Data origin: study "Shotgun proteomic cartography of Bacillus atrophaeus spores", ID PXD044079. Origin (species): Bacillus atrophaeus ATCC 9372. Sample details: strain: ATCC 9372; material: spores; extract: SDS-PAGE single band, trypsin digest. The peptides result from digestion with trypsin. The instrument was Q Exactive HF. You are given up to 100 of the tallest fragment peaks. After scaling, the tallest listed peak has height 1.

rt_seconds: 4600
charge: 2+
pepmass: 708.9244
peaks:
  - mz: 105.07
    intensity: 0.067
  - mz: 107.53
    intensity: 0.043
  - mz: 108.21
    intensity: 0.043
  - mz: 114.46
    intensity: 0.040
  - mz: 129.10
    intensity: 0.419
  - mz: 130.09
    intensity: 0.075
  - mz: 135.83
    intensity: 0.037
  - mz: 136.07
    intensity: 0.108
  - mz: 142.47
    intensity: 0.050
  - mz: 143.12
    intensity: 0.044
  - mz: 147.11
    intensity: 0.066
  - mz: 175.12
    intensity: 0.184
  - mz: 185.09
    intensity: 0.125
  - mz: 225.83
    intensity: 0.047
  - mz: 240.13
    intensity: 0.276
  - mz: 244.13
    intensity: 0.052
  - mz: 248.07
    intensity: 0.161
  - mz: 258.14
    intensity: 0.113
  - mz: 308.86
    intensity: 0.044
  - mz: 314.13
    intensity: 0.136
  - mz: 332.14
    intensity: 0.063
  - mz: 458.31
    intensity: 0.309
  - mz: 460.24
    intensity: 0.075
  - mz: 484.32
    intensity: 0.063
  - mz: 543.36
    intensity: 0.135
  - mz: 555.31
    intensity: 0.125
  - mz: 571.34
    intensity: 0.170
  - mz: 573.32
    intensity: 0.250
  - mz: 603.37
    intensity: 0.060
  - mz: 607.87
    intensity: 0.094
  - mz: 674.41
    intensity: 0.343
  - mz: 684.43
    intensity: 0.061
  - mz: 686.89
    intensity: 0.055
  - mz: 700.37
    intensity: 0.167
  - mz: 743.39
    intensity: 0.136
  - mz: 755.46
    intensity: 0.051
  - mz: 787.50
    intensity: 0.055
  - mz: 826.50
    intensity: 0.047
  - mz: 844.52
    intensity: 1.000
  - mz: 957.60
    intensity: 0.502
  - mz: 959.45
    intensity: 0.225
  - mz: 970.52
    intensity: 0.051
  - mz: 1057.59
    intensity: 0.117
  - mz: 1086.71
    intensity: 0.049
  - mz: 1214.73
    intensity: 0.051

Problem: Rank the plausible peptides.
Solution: TTEKIGIATITIR [99%]

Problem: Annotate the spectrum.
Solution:
| m/z | ion |
|---|---|
| 175.12 | y1 |
| 185.09 | b2-H2O |
| 240.13 | int(EK-H2O) |
| 258.14 | int(EK) |
| 314.13 | b3-H2O |
| 332.14 | b3 |
| 460.24 | b4 |
| 484.32 | y4-H2O |
| 543.36 | y10²⁺ |
| 555.31 | b5-H2O |
| 573.32 | b5 |
| 603.37 | y5 |
| 607.87 | y11²⁺ |
| 674.41 | y6 |
| 787.50 | y7 |
| 826.50 | y8-H2O |
| 844.52 | y8 |
| 957.60 | y9 |
| 1214.73 | y11 |
Looks chimeric with: SC[Carbamidomethyl]LSGSAALPVEVK (2+, m/z 709.37): y1 147.11, b2 248.07, y5 571.34, y6 684.43, y7 755.46, y11 1057.59